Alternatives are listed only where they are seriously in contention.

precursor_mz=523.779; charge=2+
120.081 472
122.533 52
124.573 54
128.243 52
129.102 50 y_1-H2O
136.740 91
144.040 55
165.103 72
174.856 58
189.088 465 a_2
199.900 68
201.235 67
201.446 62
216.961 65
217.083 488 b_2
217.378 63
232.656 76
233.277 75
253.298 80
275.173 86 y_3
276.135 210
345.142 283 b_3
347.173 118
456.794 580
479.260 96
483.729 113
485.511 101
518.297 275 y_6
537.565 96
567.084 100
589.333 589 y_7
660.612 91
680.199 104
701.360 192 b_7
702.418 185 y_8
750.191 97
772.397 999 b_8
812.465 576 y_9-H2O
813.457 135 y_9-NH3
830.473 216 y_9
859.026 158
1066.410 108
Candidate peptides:
1. SEQLATAAAGK, probability 99%
Mods: none | Elemental formula: C43H75N13O17 | Intensity explained: 57% | Cleavages seen: 6 of 10 | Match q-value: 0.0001

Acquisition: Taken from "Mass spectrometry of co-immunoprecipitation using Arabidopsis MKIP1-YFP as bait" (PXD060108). Species of origin: Arabidopsis thaliana. Experimental condition: strain: Col-0; extract: anti-YFP co-immunoprecipitate. The proteins underwent trypsin digestion. Recorded on Q Exactive. Peaks come from MaxQuant's processed lists, in which most multiply charged fragments are given as 1+.